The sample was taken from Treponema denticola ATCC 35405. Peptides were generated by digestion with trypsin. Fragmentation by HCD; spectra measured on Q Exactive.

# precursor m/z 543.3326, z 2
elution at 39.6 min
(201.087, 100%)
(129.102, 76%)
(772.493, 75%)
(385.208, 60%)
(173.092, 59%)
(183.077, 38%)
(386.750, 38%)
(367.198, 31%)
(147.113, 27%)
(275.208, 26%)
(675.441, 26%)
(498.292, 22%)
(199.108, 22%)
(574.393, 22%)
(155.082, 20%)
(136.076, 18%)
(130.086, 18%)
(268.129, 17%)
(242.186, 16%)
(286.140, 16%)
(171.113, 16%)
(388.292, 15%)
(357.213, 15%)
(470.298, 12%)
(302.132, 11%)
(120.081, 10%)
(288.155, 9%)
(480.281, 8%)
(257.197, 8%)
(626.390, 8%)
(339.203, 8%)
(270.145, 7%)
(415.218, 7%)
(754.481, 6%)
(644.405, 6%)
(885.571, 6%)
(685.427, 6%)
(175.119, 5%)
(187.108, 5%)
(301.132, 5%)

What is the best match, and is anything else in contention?
EALPTSVIKK
Confidence: 99%

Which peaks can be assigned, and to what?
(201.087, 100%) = b2
(129.102, 76%) = y1-H2O
(772.493, 75%) = y7
(385.208, 60%) = internal PTSV
(173.092, 59%) = a2
(183.077, 38%) = b2-H2O
(386.750, 38%) = y7²⁺
(367.198, 31%) = none
(147.113, 27%) = y1
(275.208, 26%) = y2
(675.441, 26%) = y6
(498.292, 22%) = internal PTSVI
(199.108, 22%) = internal PT
(574.393, 22%) = y5
(155.082, 20%) = none
(136.076, 18%) = none
(130.086, 18%) = y1-NH3
(268.129, 17%) = internal PTS-H2O
(242.186, 16%) = internal IK
(286.140, 16%) = internal PTS
(171.113, 16%) = internal PT-CO
(388.292, 15%) = y3
(357.213, 15%) = none
(470.298, 12%) = y9-NH3²⁺
(302.132, 11%) = none
(120.081, 10%) = none
(288.155, 9%) = internal TSV
(480.281, 8%) = none
(257.197, 8%) = y2-H2O
(626.390, 8%) = internal PTSVIK
(339.203, 8%) = none
(270.145, 7%) = internal TSV-H2O
(415.218, 7%) = none
(754.481, 6%) = y7-H2O
(644.405, 6%) = none
(885.571, 6%) = y8
(685.427, 6%) = none
(175.119, 5%) = none
(187.108, 5%) = internal SV
(301.132, 5%) = none

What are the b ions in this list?
b2.